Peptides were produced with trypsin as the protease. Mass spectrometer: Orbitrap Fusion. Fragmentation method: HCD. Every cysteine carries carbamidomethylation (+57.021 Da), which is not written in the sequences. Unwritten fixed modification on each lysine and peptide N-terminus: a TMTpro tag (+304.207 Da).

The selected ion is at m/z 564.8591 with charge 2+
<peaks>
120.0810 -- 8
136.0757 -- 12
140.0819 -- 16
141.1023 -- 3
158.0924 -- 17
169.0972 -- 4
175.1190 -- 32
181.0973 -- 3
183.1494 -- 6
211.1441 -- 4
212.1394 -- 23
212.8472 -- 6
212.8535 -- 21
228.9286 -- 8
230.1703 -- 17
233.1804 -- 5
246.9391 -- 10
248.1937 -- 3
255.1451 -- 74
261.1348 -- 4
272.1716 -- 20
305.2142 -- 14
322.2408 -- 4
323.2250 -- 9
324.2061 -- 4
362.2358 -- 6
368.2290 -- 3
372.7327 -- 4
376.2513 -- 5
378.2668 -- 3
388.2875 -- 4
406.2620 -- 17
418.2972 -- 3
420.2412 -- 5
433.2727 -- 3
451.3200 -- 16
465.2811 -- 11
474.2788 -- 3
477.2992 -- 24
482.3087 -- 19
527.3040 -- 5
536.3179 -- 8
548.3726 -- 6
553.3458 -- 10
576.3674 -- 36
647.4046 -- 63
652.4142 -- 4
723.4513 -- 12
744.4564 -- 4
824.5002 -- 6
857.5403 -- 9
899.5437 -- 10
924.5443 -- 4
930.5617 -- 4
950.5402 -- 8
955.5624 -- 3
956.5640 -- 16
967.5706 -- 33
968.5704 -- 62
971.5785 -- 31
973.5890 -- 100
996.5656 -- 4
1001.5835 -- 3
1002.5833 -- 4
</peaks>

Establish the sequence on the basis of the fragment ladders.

The precursor appears at m/z 564.8591 with charge 2+; its neutral mass is 1127.704 Da.

y series from the C-terminal end, starting value H2O + H+ (19.018):
y1 175.1190: +156.1012 = R
y2 272.1716: +97.0526 = P
y4 482.3087: +210.1371 = a gap (could be L/I + P, in either order)
y5 553.3458: +71.0371 = A
y6 652.4142: +99.0684 = V
y7 723.4513: +71.0371 = A
Spacing between the final y ion and MH+: 405.26 = T with the terminal +304.21

b ladder, starting at 1.007 for a proton, read from the N-terminus:
b1 406.2620: +405.2547 = T with the terminal +304.21
b2 477.2992: +71.0372 = A
b3 576.3674: +99.0682 = V
b4 647.4046: +71.0372 = A
b5 744.4564: +97.0518 = P
b6 857.5403: +113.0839 = L/I
Delta (MH+ - H2O - last b): 253.16 = a gap (could be P + R, in either order)

For the matched peptide, TAVAPLPR, the calculated mass is 1127.699 Da. Note that the steps do not separate L from I.

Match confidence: 0.99
Annotation: 141.10 = int. AP-CO, 158.09 = y1-NH3, 169.10 = int. AP, 175.12 = y1, 183.15 = int. PL-CO, 211.14 = int. PL, 255.15 = y2-NH3, 272.17 = y2, 305.21 = cleaved tag, 368.23 = y3-NH3, 378.27 = a1, 406.26 = b1, 465.28 = y4-NH3, 477.30 = b2, 482.31 = y4, 536.32 = y5-NH3, 548.37 = a3, 553.35 = y5, 576.37 = b3, 647.40 = b4, 652.41 = y6, 723.45 = y7, 744.46 = b5, 857.54 = b6